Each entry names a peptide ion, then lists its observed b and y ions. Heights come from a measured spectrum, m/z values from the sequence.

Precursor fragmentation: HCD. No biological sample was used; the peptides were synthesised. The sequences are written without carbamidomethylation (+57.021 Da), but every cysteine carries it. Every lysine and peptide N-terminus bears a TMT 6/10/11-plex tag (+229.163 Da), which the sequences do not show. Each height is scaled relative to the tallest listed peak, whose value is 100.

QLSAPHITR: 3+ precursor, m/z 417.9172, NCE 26
1) 175.119; I=11 = y1
2) 263.658; I=27 = y4++
3) 276.167; I=13 = y2
4) 312.185; I=100 = y5++
5) 347.703; I=5 = y6++
6) 358.229; I=16 = b1
7) 389.251; I=49 = y3
8) 432.250; I=14 = b6++
9) 471.313; I=18 = b2
10) 488.793; I=2 = b7++
11) 526.310; I=46 = y4
12) 539.316; I=3 = b8++
13) 558.345; I=38 = b3
14) 623.362; I=49 = y5
15) 629.382; I=79 = b4
16) 694.399; I=6 = y6
17) 726.435; I=3 = b5
18) 781.432; I=5 = y7
19) 894.516; I=3 = y8

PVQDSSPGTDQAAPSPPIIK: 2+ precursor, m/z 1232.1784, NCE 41
1) 327.223; I=6 = b1
2) 376.276; I=77 = y1
3) 426.291; I=40 = b2
4) 489.360; I=47 = y2
5) 554.350; I=23 = b3
6) 602.444; I=7 = y3
7) 669.377; I=87 = b4
8) 699.497; I=34 = y4
9) 756.409; I=35 = b5
10) 796.549; I=100 = y5
11) 843.441; I=55 = b6
12) 883.581; I=6 = y6
13) 980.634; I=23 = y7
14) 997.515; I=5 = b8
15) 1051.671; I=4 = y8
16) 1098.563; I=5 = b9
17) 1213.590; I=17 = b10
18) 1341.648; I=8 = b11
19) 1412.686; I=7 = b12
20) 1483.723; I=4 = b13

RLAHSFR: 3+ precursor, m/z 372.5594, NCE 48
1) 175.119; I=100 = y1
2) 193.639; I=29 = b1++
3) 250.181; I=3 = b2++
4) 273.643; I=5 = y4++
5) 285.700; I=2 = b3++
6) 322.187; I=18 = y2
7) 354.229; I=4 = b4++
8) 386.271; I=9 = b1
9) 409.219; I=36 = y3
10) 499.355; I=3 = b2
11) 546.278; I=8 = y4
12) 570.393; I=4 = b3
13) 617.315; I=4 = y5
14) 730.399; I=2 = y6